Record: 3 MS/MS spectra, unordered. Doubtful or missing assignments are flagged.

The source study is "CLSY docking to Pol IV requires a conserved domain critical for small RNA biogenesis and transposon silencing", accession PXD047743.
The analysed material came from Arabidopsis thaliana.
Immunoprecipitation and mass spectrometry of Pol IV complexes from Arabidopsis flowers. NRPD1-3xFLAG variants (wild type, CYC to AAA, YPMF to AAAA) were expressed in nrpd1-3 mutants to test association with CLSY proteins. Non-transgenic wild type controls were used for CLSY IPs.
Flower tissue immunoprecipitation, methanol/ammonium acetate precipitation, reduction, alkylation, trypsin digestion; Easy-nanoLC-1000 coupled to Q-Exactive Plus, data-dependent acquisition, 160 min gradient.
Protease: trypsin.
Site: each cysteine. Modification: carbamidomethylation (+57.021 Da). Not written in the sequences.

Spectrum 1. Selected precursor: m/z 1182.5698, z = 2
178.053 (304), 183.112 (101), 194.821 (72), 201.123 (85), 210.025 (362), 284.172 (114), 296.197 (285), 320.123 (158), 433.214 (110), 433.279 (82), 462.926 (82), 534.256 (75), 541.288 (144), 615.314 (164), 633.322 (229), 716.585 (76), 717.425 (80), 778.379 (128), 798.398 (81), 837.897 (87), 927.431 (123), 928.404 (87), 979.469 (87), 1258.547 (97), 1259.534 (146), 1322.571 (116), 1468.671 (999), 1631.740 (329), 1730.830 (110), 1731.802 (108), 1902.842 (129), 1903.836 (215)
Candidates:
1. VTLFGDVYPLSEDEQEWAHK with an M+1 precursor	very high
Theoretical neutral mass: 2362.1117 Da
Cleavages seen: 10 of 19
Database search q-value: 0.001
Identified fragments:
b(2)-H2O: 183.112
b(2): 201.123
y(2): 284.172
b(3)-H2O: 296.197
internal FGD: 320.123
y(4): 541.288
b(6)-H2O: 615.314
b(6): 633.322
y(6): 798.398
y(7): 927.431
y(10): 1258.547
y(12): 1468.671
y(13): 1631.740
y(14): 1730.830
y(16): 1902.842
y(16) 13C: 1903.836

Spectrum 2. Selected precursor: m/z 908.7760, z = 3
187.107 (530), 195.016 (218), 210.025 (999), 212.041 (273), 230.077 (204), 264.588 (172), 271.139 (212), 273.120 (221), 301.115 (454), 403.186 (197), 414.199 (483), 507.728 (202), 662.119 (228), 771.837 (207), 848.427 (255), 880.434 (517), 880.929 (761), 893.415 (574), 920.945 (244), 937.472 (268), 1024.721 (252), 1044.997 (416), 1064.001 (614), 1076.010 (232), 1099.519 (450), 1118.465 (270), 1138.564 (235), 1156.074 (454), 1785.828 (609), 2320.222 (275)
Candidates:
1. GGDAIIAGAAAAPEEIKADAENGEAGEAR	high
Theoretical neutral mass: 2723.2998 Da
Cleavages seen: 7 of 28
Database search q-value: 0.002
Identified fragments:
b(3): 230.077
internal AGAA: 271.139
a(4): 273.120
b(4): 301.115
b(5): 414.199
y(17)²⁺: 893.415
y(22)²⁺: 1064.001
y(23)²⁺: 1099.519
y(11): 1118.465
y(17): 1785.828

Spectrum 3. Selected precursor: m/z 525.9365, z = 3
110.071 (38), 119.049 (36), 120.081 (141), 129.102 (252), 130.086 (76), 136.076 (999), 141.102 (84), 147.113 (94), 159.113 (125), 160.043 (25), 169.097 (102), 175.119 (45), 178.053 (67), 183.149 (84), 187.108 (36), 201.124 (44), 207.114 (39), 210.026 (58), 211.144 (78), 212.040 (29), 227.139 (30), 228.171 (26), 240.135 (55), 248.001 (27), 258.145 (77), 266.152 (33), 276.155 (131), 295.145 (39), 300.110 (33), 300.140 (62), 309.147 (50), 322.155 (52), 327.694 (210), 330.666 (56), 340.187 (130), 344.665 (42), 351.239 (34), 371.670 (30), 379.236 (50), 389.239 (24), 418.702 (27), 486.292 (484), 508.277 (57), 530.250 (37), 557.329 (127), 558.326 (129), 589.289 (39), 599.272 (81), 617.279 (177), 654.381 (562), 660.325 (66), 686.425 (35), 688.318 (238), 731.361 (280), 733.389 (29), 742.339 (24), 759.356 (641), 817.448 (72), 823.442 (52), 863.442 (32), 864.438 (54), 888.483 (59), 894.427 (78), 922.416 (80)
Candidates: unassigned